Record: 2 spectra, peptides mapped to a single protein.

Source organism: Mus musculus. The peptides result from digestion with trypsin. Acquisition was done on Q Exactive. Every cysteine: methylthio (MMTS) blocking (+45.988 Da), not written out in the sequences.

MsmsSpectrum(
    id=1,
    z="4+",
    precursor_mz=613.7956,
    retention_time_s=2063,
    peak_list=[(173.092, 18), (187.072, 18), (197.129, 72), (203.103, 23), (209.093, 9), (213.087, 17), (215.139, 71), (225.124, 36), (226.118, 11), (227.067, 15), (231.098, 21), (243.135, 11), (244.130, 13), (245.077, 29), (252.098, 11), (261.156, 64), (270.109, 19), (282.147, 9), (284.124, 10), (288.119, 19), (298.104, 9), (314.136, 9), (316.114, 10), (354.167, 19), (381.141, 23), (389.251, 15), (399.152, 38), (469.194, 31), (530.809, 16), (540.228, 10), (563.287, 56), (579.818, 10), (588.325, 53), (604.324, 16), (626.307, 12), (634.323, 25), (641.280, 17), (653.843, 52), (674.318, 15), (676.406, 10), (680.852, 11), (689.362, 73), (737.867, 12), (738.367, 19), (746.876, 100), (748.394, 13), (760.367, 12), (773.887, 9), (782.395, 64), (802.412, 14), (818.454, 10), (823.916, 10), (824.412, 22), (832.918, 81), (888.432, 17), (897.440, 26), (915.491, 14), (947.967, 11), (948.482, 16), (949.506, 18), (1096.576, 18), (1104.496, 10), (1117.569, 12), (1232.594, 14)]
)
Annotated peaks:
- y2 +NK, 261.156
- y3 +K, 389.251
- y5^3 +SL, 197.129
- y6 +S, 676.406
- y9^2 +REV, 530.809
- y10^2 +N(deam), 588.325
- y11^2 +M, 653.843
- y12^2 +A, 689.362
- y13^2 +D, 746.876
- y14^2 +A, 782.395
- y15^2 +T, 832.918
- y16^2 +E, 897.440
- y17^2 +T, 947.967
- b2 +EL, 243.135
- y2-NH3, 244.130
- y12-NH3^2, 680.852
- y13-H2O^2, 737.867
- y13-NH3^2, 738.367
- y14-NH3^2, 773.887
- y15-H2O^2, 823.916
- y15-NH3^2, 824.412
- y16-H2O^2, 888.432
- b2-H2O, 225.124
- b3-H2O, 354.167
- b4-H2O, 469.194
- b5-H2O, 540.228
- b6-H2O, 641.280
- a2, 215.139
- AT internal, 173.092
- DA internal, 187.072
- TE-CO internal, 203.103
- TE-H2O internal, 213.087
- ED-H2O internal, 227.067
- TE internal, 231.098
- ED internal, 245.077
- DAT-H2O internal, 270.109
- DAT internal, 288.119
- EDA-H2O internal, 298.104
- EDA internal, 316.114
Suggested sequence: ELEDATETADAMN(deam)REVSSLKNK
Confidence in the match: 0.98
Lower-ranked matches: none

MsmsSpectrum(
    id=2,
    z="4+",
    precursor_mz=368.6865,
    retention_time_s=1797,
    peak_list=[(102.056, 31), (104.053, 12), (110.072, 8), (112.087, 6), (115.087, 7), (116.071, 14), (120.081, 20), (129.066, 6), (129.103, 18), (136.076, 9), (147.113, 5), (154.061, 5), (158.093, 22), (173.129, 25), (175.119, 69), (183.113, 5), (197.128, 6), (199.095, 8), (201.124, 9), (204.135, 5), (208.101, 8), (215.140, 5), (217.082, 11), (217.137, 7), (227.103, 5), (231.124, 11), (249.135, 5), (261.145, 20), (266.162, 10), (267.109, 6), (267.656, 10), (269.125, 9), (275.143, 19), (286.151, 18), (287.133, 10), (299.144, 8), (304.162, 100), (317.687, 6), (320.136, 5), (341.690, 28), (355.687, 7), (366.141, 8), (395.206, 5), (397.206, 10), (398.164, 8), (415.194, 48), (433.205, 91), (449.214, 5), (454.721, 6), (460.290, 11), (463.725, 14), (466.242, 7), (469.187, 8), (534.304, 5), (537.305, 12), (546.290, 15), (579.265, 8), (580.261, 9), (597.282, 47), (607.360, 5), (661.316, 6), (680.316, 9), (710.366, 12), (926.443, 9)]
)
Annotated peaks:
- y1 +R, 175.119
- y2 +E, 304.162
- y3 +E, 433.205
- y4 +L, 546.290
- y5 +D, 661.316
- b2 +KH, 266.162
- b3 +E, 395.206
- b4 +A, 466.242
- b5 +M, 597.282
- b5^2, 299.144
- b6 +I, 710.366
- b6^2, 355.687
- b8 +TD, 926.443
- b8^2, 463.725
- y1-NH3, 158.093
- y2-H2O, 286.151
- y2-NH3, 287.133
- y3-H2O, 415.194
- y3-H2O^2, 208.101
- b2-NH3, 249.135
- b4-NH3, 449.214
- b5-NH3, 580.261
- b7-H2O^2, 397.206
- b8-H2O^2, 454.721
- IT-H2O internal, 197.128
- IT internal, 215.140
- TD internal, 217.082
- HE internal, 267.109
- HEAM internal, 469.187
- immonium E, 102.056
- immonium M, 104.053
- immonium H, 110.072
- immonium R-NH3, 112.087
Suggested sequence: KHEAMITDLEER
Confidence in the match: 0.99
Lower-ranked matches: none

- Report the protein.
  Myosin-9 (Myh9, Q8VDD5).